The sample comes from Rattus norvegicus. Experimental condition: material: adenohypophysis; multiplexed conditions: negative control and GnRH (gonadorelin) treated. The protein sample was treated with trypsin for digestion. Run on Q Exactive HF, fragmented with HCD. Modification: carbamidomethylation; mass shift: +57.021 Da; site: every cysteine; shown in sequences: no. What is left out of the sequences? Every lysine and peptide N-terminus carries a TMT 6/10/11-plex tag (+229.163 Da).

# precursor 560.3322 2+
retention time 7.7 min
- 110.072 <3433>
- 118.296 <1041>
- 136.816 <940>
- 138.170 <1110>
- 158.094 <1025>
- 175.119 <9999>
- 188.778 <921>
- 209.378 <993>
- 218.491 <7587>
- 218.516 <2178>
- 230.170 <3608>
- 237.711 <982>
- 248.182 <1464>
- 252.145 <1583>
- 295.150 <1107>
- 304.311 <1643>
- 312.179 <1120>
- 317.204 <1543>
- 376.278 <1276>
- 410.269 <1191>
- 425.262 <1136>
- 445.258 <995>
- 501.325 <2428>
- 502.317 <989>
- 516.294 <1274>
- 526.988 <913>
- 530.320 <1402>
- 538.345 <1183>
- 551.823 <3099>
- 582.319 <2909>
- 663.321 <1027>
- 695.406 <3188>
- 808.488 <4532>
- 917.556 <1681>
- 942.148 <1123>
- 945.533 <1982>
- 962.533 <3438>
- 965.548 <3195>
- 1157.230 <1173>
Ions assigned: 175.12 -> y1; 312.18 -> y2; 425.26 -> y3; 538.35 -> y4; 317.20 -> b1; 445.26 -> b2; 582.32 -> b3; 695.41 -> b4; 808.49 -> b5; 945.53 -> b6; 158.09 -> y1-NH3; 295.15 -> y2-NH3; 917.56 -> a6; 551.82 -> precursor-NH3²⁺; 110.07 -> imm. H; 230.17 -> whole tag
Possible identities:
1. SQHIIHR (99%)
Mods: only the fixed ones
Monoisotopic mass: 1118.6512 Da
Precursor error: -1.2 ppm
Matched intensity: 52%
Bonds covered: 6 of 6
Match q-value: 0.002
Species: Rattus norvegicus
Neutral mass: 1118.650 Da